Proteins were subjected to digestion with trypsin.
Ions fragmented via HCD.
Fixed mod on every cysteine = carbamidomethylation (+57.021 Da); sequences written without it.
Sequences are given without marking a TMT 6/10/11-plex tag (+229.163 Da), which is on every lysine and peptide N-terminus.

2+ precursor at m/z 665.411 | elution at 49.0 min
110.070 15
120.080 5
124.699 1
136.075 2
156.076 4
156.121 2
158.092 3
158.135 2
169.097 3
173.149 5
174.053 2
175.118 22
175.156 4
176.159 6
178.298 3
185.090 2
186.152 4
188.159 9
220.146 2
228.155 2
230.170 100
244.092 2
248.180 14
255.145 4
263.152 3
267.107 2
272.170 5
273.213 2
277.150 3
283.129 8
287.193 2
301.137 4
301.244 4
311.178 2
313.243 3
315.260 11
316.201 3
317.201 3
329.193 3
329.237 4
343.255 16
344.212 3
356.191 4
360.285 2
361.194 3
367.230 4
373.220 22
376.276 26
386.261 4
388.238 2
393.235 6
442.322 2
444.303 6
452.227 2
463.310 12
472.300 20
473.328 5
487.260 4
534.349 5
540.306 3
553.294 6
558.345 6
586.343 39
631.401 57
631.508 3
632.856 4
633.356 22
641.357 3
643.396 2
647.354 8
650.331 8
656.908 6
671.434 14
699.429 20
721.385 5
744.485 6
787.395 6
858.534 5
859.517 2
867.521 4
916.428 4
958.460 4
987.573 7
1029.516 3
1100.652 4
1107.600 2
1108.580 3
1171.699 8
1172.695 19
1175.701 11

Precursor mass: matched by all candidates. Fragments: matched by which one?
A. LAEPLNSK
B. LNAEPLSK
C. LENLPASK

LENLPASK (C). b and y ions matched: 5 for A, 5 for B and 13 for C.

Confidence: 0.99
Ions assigned: whole tag (230.17), y4 (631.40), b3 (586.34), y1 (376.28), b2 (472.30), b4 (699.43), b1 (343.26), a4 (671.43), y2 (463.31), a1 (315.26), y7 (987.57), a3 (558.35), y5 (744.49), a2 (444.30), y3 (534.35), y6 (858.53), b6 (867.52), y4^2+ (316.20)